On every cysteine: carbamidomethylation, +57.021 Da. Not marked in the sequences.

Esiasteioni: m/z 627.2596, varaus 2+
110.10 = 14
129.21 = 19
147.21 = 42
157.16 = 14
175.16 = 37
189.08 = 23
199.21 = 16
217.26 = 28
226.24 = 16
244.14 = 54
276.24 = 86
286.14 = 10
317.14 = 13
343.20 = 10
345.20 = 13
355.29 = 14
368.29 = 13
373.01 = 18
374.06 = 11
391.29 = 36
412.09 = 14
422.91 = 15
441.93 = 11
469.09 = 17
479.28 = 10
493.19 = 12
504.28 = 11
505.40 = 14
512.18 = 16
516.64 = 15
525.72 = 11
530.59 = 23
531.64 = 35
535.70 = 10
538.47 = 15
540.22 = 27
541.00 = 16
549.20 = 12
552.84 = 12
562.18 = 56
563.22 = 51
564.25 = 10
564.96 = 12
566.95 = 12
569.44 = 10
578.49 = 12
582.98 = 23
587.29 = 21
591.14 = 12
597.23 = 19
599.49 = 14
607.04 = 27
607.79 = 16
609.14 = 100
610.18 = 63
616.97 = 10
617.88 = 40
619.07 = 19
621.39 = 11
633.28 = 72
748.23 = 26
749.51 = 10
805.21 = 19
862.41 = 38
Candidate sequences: {"SSSEGGDAGNDTR selected as M+1": 0.90, "M[+15.9949]AATGGGADDESR": 0.05}
More than one peptide fits the precursor and some of the fragments.
Modified residues: none; Chemical formula: C45H73N17O25; Share of listed intensity explained: 37%; Precursor neutral mass: 1252.505 Da (M+1 peak); Residues the ladder does not order: S1-E4, G6-D7, G9-D11, T12-R13
Fragment assignments for the leading candidate: 147.21 -> a(2); 157.16 -> b(2)-H2O or y(1)-H2O; 175.16 -> y(1) or b(2); 244.14 -> b(3)-H2O; 276.24 -> y(2); 317.14 -> y(6)²⁺; 391.29 -> y(3) or b(4); 505.40 -> y(4) or b(6); 562.18 -> y(5); 617.88 -> prec-H2O²⁺; 633.28 -> y(6); 748.23 -> b(9) or y(7); 805.21 -> y(8); 862.41 -> y(9)

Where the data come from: Organism(s): Mus musculus. Sample conditions: material: retina; genotype: RhoP23H/WT heterozygous; health: retinitis pigmentosa model (autosomal dominant). Digestion was done with trypsin. The instrument in this experiment was Orbitrap Fusion Lumos; ions were fragmented by HCD. MS2 resolution: low (0.5 m/z tolerance).